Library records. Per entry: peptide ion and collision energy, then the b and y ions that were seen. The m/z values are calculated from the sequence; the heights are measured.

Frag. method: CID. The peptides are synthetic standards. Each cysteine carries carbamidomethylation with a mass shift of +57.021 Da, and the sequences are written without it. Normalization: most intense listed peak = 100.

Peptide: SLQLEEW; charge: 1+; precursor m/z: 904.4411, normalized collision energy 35
-----
* 329.182   8.0 <b3>
* 334.140   1.0 <y2>
* 442.266   10.0 <b4>
* 463.182   1.0 <y3>
* 571.309   37.0 <b5>
* 576.266   10.0 <y4>
* 700.351   100.0 <b6>
* 704.325   12.0 <y5>
-----

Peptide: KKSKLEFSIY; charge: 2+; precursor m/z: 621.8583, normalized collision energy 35
-----
* 257.197   2.0 <b2>
* 295.165   4.0 <y2>
* 357.729   1.0 <b6^2>
* 431.263   3.0 <b7^2>
* 472.324   3.0 <b4>
* 474.779   5.0 <b8^2>
* 529.266   5.0 <y4>
* 531.321   100.0 <b9^2>
* 557.811   13.0 <y9^2>
* 585.408   6.0 <b5>
* 658.308   1.0 <y5>
* 714.451   8.0 <b6>
* 771.392   1.0 <y6>
* 861.519   12.0 <b7>
* 899.487   1.0 <y7>
* 948.551   6.0 <b8>
* 986.519   10.0 <y8>
* 1061.635   4.0 <b9>
* 1114.614   10.0 <y9>
-----

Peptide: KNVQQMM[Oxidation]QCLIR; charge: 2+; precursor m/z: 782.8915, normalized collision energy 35
-----
* 288.203   4.1 <y2>
* 342.214   9.6 <b3>
* 401.287   8.2 <y3>
* 470.272   8.2 <b4>
* 484.230   2.7 <y7^2>
* 502.736   2.7 <b8^2>
* 548.259   5.5 <y8^2>
* 561.318   27.4 <y4>
* 582.752   4.1 <b9^2>
* 598.331   8.2 <b5>
* 612.288   8.2 <y9^2>
* 639.294   16.4 <b10^2>
* 661.823   2.7 <y10^2>
* 689.376   24.7 <y5>
* 695.836   4.1 <b11^2>
* 718.844   100.0 <y11^2>
* 729.371   24.7 <b6>
* 876.407   5.5 <b7>
* 967.452   21.9 <y7>
* 1004.465   17.8 <b8>
* 1095.511   31.5 <y8>
* 1164.496   2.7 <b9>
* 1223.569   30.1 <y9>
* 1277.580   5.5 <b10>
* 1322.638   20.5 <y10>
* 1390.664   16.4 <b11>
* 1436.681   13.7 <y11>
-----

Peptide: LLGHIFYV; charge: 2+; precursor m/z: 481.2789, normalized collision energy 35
-----
* 227.175   9.0 <b2>
* 281.150   46.0 <y2>
* 421.256   5.0 <b4>
* 422.739   54.0 <b7^2>
* 424.737   2.0 <y7^2>
* 428.218   7.0 <y3>
* 534.340   13.0 <b5>
* 541.302   2.0 <y4>
* 681.408   67.0 <b6>
* 735.382   37.0 <y6>
* 844.472   100.0 <b7>
* 848.466   4.0 <y7>
-----

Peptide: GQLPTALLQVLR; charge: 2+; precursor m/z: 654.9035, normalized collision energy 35
-----
* 186.087   4.0 <b2>
* 288.203   7.0 <y2>
* 299.171   21.0 <b3>
* 387.271   7.0 <y3>
* 396.224   2.0 <b4>
* 497.272   4.0 <b5>
* 505.821   49.0 <y9^2>
* 515.330   17.0 <y4>
* 562.364   26.0 <y10^2>
* 568.309   12.0 <b6>
* 626.393   12.0 <y11^2>
* 628.414   18.0 <y5>
* 681.393   10.0 <b7>
* 741.498   13.0 <y6>
* 794.477   11.0 <b8>
* 812.535   6.0 <y7>
* 913.583   2.0 <y8>
* 922.536   6.0 <b9>
* 1010.636   100.0 <y9>
* 1021.604   8.0 <b10>
* 1123.720   10.0 <y10>
* 1134.688   7.0 <b11>
-----

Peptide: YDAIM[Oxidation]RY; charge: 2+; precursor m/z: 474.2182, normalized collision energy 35
-----
* 182.081   9.0 <y1>
* 279.098   61.0 <b2>
* 335.173   7.0 <y5^2>
* 338.182   10.0 <y2>
* 350.135   29.0 <b3>
* 383.681   12.0 <b6^2>
* 392.687   10.0 <y6^2>
* 463.219   13.0 <b4>
* 485.218   58.0 <y3>
* 598.302   31.0 <y4>
* 610.254   4.0 <b5>
* 669.339   100.0 <y5>
* 766.355   11.0 <b6>
* 784.366   16.0 <y6>
-----

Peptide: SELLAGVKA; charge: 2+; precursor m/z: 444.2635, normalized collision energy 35
-----
* 217.082   37.0 <b2>
* 218.150   40.0 <y2>
* 317.218   3.0 <y3>
* 330.166   36.0 <b3>
* 374.240   29.0 <y4>
* 399.740   100.0 <b8^2>
* 514.287   25.0 <b5>
* 558.361   31.0 <y6>
* 571.309   2.0 <b6>
* 670.377   68.0 <b7>
* 671.445   97.0 <y7>
* 798.472   13.0 <b8>
-----

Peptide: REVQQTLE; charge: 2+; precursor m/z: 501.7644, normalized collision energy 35
-----
* 148.060   16.0 <y1>
* 261.145   20.0 <y2>
* 362.192   24.0 <y3>
* 371.696   22.0 <b6^2>
* 385.219   8.0 <b3>
* 428.238   94.0 <b7^2>
* 490.251   10.0 <y4>
* 513.278   12.0 <b4>
* 618.309   6.0 <y5>
* 641.337   18.0 <b5>
* 742.384   40.0 <b6>
* 855.468   100.0 <b7>
-----

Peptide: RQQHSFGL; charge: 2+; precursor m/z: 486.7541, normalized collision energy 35
-----
* 189.123   10.0 <y2>
* 275.646   9.0 <b4^2>
* 285.167   8.0 <b2>
* 319.162   36.0 <b5^2>
* 336.192   20.0 <y3>
* 392.696   66.0 <b6^2>
* 408.704   2.0 <y7^2>
* 413.226   23.0 <b3>
* 421.207   100.0 <b7^2>
* 423.224   20.0 <y4>
* 550.284   59.0 <b4>
* 560.283   12.0 <y5>
* 637.316   39.0 <b5>
* 688.341   3.0 <y6>
* 784.385   5.0 <b6>
* 841.406   4.0 <b7>
-----

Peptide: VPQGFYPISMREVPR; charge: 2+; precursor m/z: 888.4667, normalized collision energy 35
-----
* 272.172   12.0 <y2>
* 325.187   2.7 <b3>
* 371.240   37.3 <y3>
* 382.208   5.3 <b4>
* 437.732   1.3 <y7^2>
* 494.274   4.0 <y8^2>
* 500.283   17.3 <y4>
* 529.277   13.3 <b5>
* 542.800   22.7 <y9^2>
* 624.332   10.7 <y10^2>
* 638.829   2.7 <b11^2>
* 656.384   6.7 <y5>
* 692.340   20.0 <b6>
* 697.866   16.0 <y11^2>
* 703.350   12.0 <b12^2>
* 726.377   61.3 <y12^2>
* 752.884   18.7 <b13^2>
* 787.424   24.0 <y6>
* 789.393   13.3 <b7>
* 790.406   33.3 <y13^2>
* 801.411   10.7 <b14^2>
* 838.932   100.0 <y14^2>
* 874.456   17.3 <y7>
* 902.477   5.3 <b8>
* 987.540   5.3 <y8>
* 989.509   2.7 <b9>
* 1084.593   45.3 <y9>
* 1120.550   2.7 <b10>
* 1247.656   18.7 <y10>
* 1276.651   12.0 <b11>
* 1394.725   5.3 <y11>
* 1405.693   74.7 <b12>
* 1451.746   20.0 <y12>
* 1504.762   32.0 <b13>
* 1579.805   4.0 <y13>
* 1601.814   16.0 <b14>
-----

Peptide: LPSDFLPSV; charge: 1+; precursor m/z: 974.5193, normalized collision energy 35
-----
* 302.171   4.0 <y3>
* 413.203   6.0 <b4>
* 415.255   3.0 <y4>
* 560.271   32.0 <b5>
* 673.356   100.0 <b6>
* 770.408   4.0 <b7>
* 857.440   11.0 <b8>
* 861.435   3.0 <y8>
-----

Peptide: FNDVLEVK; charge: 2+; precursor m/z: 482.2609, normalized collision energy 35
-----
* 147.113   7.0 <y1>
* 244.658   12.0 <y4^2>
* 246.181   27.0 <y2>
* 262.119   34.0 <b2>
* 351.705   1.0 <y6^2>
* 375.224   17.0 <y3>
* 377.146   20.0 <b3>
* 408.727   2.0 <y7^2>
* 476.214   5.0 <b4>
* 488.308   32.0 <y4>
* 587.376   21.0 <y5>
* 589.298   8.0 <b5>
* 702.403   100.0 <y6>
* 718.341   13.0 <b6>
* 816.446   23.0 <y7>
* 817.409   21.0 <b7>
-----

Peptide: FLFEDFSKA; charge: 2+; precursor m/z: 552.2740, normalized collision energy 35
-----
* 218.150   2.0 <y2>
* 261.160   30.0 <b2>
* 305.182   2.0 <y3>
* 408.228   6.0 <b3>
* 422.198   6.0 <y7^2>
* 452.250   4.0 <y4>
* 478.740   3.0 <y8^2>
* 507.750   31.0 <b8^2>
* 537.271   6.0 <b4>
* 567.277   6.0 <y5>
* 652.298   6.0 <b5>
* 696.320   16.0 <y6>
* 799.366   6.0 <b6>
* 843.388   100.0 <y7>
* 886.398   13.0 <b7>
* 956.472   3.0 <y8>
* 1014.493   2.0 <b8>
-----

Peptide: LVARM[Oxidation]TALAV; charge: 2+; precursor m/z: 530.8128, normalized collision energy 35
-----
* 189.123   9.0 <y2>
* 213.160   3.0 <b2>
* 302.207   3.0 <y3>
* 373.245   2.0 <y4>
* 380.213   3.0 <b7^2>
* 424.737   2.0 <y8^2>
* 436.755   23.0 <b8^2>
* 440.298   4.0 <b4>
* 472.273   100.0 <b9^2>
* 474.292   5.0 <y5>
* 587.333   2.0 <b5>
* 688.381   26.0 <b6>
* 759.418   11.0 <b7>
* 777.429   2.0 <y7>
* 848.466   6.0 <y8>
* 872.502   36.0 <b8>
* 943.539   8.0 <b9>
-----